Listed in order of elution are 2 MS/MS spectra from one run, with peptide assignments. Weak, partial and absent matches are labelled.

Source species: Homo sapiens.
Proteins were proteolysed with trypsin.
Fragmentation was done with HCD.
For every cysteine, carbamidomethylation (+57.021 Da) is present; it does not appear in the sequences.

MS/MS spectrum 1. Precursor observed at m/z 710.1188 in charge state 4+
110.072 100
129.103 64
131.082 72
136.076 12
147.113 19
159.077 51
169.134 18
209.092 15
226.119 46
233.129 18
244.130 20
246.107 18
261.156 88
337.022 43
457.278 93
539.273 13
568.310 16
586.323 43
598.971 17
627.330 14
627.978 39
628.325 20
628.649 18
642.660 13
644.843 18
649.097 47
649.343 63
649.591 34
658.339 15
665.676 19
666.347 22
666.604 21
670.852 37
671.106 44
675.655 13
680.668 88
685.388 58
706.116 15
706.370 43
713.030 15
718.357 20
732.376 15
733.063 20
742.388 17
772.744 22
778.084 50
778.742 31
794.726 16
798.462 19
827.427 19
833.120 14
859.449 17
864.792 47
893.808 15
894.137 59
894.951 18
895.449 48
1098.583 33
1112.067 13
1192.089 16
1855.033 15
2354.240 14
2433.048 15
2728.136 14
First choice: SASPYHGFTIVNRLNMHNLVEPVNK
Probability correct: 90%
Also possible: none found
Modified residues: none
Ions assigned:
110.07,immonium H
457.28,y4
680.67,b18^3
261.16,y2
131.08,y2^2
129.10,y1-18
685.39,y6
159.08,b2
778.08,y20^3
864.79,y22^3
586.32,y5
718.36,b19^3
244.13,y2-17
147.11,y1
894.95,b16^2
246.11,b3
568.31,y5-18
893.81,y23^3
642.66,b17^3
136.08,immonium Y

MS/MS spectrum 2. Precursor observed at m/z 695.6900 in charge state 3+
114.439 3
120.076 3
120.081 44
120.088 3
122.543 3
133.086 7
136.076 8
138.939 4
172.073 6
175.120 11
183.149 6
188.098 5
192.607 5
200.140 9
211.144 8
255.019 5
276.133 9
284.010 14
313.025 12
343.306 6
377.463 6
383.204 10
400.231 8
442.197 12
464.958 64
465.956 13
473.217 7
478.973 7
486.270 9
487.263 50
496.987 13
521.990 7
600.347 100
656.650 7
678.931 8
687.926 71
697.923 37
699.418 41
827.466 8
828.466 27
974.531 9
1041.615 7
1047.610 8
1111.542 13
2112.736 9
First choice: TPNTEQQ[Deamidated]TPLFQVISPQR
Probability correct: 30%
Also possible: TPN[Deamidated]TEQQTPLFQVISPQR (30%); TPNTEQ[Deamidated]QTPLFQVISPQR (20%)
Positional isomers that this scan does not fully resolve.
Ions assigned (best match):
600.35,y5
487.26,y4
120.08,immonium F
699.42,y6
1111.54,b10
442.20,PNTE internal
175.12,y1
383.20,y3-17
276.13,FQ internal
486.27,PLFQ internal
974.53,y8
827.47,y7
400.23,y3
211.14,PL internal
183.15,PL-28 internal